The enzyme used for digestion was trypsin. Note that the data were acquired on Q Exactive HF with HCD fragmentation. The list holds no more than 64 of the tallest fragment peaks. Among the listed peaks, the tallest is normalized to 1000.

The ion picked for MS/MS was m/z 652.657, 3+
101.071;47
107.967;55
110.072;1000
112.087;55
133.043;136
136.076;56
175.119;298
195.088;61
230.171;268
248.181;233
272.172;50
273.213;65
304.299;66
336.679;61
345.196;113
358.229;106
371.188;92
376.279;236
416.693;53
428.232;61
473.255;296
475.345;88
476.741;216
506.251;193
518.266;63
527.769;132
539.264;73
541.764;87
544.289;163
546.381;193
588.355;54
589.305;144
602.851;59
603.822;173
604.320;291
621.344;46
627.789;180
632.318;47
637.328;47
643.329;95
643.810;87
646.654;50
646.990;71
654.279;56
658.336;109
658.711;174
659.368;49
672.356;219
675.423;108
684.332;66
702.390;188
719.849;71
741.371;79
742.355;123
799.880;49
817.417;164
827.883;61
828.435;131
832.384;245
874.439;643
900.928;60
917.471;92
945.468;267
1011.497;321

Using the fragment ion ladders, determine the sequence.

Neutral mass 1954.949 Da (precursor m/z 652.657, 3+).

y series from the C-terminal end, starting value H2O + H+ (19.018):
y1 175.119: +156.101 = R
y? 518.266: +343.147 = a stretch of undetermined residues
y? 589.305: +71.039 = A
y? 702.390: +113.085 = L/I
y? 817.417: +115.027 = D
y? 874.439: +57.022 = G
y? 1011.497: +137.058 = H
From the final y ion to the whole peptide (MH+): 944.46 = a stretch of undetermined residues

b ions: N-terminus first, starting mass one proton (1.007):
b1 358.229: +357.222 = Q with the terminal +229.16
b2 473.255: +115.026 = perhaps D
b3 544.289: +71.034 = A
b4 672.356: +128.067 = Q
b5 832.384: +160.028 = C(+57.02)
b6 945.468: +113.084 = L/I

That gives (+229.16)-Q[115.026]AQC(+57.02)LHGDLA[343.147]R; these steps do not settle the rest. I and L are not distinguished.

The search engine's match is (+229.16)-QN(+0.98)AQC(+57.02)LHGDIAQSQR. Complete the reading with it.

115.026 Da is N(+0.98), whose residues add up to 115.027.
343.147 Da is QSQ, whose residues add up to 343.149.
Its calculated mass is 1954.948 Da, and the precursor gives 1954.949.

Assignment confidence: 98%
Ions assigned: 110.072 (Imm-H), 874.439 (y8), 1011.497 (y9), 175.119 (y1), 473.255 (b2), 230.171 (whole tag), 945.468 (b6), 832.384 (b5), 672.356 (b4), 506.251 (y9²⁺), 702.390 (y6), 627.789 (b9²⁺), 817.417 (y7), 544.289 (b3), 589.305 (y5), 133.043 (Imm-C(cam)), 742.355 (y13²⁺), 358.229 (b1), 917.471 (a6), 541.764 (b7²⁺), 646.990 (prec-H2O³⁺ M+1), 719.849 (b11²⁺), 684.332 (b10²⁺), 518.266 (y4), 195.088 (int(HG)), 112.087 (Imm-R-NH3), 646.654 (prec-H2O³⁺), 799.880 (y14²⁺), 101.071 (Imm-Q)